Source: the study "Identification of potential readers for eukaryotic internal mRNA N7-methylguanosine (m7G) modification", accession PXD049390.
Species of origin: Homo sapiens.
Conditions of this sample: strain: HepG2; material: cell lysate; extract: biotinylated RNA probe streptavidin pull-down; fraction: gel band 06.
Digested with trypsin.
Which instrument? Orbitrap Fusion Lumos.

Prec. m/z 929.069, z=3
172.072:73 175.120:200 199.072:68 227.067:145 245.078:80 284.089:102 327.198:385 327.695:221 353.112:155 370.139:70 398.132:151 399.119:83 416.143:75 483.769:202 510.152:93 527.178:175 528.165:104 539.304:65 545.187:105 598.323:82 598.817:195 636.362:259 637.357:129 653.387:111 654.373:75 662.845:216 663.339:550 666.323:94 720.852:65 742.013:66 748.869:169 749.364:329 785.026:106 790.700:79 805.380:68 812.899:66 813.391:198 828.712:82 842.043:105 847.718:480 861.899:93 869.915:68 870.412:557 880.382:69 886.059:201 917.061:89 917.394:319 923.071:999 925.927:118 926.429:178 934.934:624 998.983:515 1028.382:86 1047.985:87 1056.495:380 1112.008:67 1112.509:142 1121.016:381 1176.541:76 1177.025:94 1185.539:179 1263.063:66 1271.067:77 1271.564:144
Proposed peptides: {"EDGNEEDKENQGDETQ(deam)GQQPPQRR": "about even", "EDGNEEDKENQ(deam)GDETQGQQPPQRR": "less likely", "EDGNEEDKEN(deam)QGDETQGQQPPQRR": "less likely", "EDGNEEDKENQGDETQGQQ(deam)PPQRR": "less likely"}
Protein's organism: Homo sapiens
Assignments, assuming the first:
y1 +R 175.120
y5 653.387
y5(2+) 327.198
y8(2+) +GQQ 483.769
y10(2+) +TQ(deam) 598.817
y11(2+) +E 663.339
y12(2+) +D 720.852
y13(2+) +G 749.364
y14(2+) +Q 813.391
y15(2+) +N 870.412
y16(2+) +E 934.934
y17(2+) +K 998.983
y18(2+) +D 1056.495
y19(2+) +E 1121.016
y20(2+) +E 1185.539
y21(3+) +N 828.712
y22(2+) +G 1271.067
y22(3+) 847.718
y23(3+) +D 886.059
b2 +ED 245.078
b4 +GN 416.143
b5 +E 545.187
y4-NH3 539.304
y5-NH3 636.362
y15-NH3(2+) 861.899
y16-H2O(2+) 925.927
y16-NH3(2+) 926.429
y18-NH3(2+) 1047.985
y19-H2O(2+) 1112.008
y19-NH3(2+) 1112.509
y20-H2O(2+) 1176.541
y20-NH3(2+) 1177.025
b2-H2O 227.067
b3-H2O 284.089
b4-H2O 398.132
b4-NH3 399.119
b5-H2O 527.178
b5-NH3 528.165
b9-H2O 1028.382
p-H2O(3+) 923.071
internal GN 172.072
y22(2+) 13C 1271.564